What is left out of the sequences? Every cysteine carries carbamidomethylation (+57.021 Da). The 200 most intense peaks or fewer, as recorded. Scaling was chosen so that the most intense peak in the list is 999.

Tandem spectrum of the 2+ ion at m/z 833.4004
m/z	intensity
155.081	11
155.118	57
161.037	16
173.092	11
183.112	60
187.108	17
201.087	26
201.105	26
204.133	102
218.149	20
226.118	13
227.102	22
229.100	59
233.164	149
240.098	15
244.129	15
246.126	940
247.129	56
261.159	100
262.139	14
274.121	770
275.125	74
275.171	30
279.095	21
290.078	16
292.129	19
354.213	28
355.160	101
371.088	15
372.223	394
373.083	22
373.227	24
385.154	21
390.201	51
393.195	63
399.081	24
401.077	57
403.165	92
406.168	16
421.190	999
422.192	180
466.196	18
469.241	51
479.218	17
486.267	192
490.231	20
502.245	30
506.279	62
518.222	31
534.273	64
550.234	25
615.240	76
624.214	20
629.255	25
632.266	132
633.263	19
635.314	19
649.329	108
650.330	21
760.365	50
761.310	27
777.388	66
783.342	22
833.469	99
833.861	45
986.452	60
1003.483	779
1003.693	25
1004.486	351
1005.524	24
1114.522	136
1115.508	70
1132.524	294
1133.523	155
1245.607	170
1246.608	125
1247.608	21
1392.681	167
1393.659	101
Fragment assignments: {"187.11": "y2-NH3", "204.13": "y2", "226.12": "internal-PAG", "227.10": "internal-EP", "233.16": "internal-LF-CO", "246.13": "a2", "247.13": "a2 iso1", "261.16": "internal-LF", "274.12": "b2", "275.13": "b2 iso1", "275.17": "y3", "292.13": "internal-QY", "354.21": "y4-H2O", "355.16": "internal-PEQ", "372.22": "y4", "373.23": "y4 iso1", "390.20": "internal-FIE", "393.20": "a3", "421.19": "b3", "422.19": "b3 iso1", "469.24": "y5-NH3", "486.27": "y5", "502.25": "y9++", "506.28": "a4", "518.22": "internal-PEQY", "534.27": "b4", "632.27": "internal-PEQYN", "649.33": "y6", "650.33": "y6 iso1", "760.37": "b6", "777.39": "y7", "986.45": "y9-NH3", "1003.48": "y9", "1004.49": "y9 iso1", "1114.52": "y10-H2O", "1115.51": "y10-NH3", "1132.52": "y10", "1133.52": "y10 iso1", "1245.61": "y11", "1246.61": "y11 iso1", "1247.61": "y11 iso2", "1392.68": "y12"}
Candidates:
* CLFIEPEQYNPAGK [99%]
Formula: C75H112N18O23S; Matched intensity: 86%; Cleavages seen: 11 of 13; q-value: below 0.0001; Source protein: Phosphoenolpyruvate carboxykinase (ATP) (pckA, Q9HTZ7); Residues: 124-137; Observed mass: 1664.786 Da; Order not shown by the fragments: C1-L2, G13-K14

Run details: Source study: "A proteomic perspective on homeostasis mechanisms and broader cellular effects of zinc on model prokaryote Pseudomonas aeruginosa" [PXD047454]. The sample derives from Pseudomonas aeruginosa PAO1. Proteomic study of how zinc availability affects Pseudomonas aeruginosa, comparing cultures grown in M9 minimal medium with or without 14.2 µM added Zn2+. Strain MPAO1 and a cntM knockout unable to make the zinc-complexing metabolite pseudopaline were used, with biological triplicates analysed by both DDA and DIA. Sample conditions: material: cells; medium: M9 minimal medium; time: 16 h (mid-log phase). Enzyme: trypsin. The instrument was Q Exactive.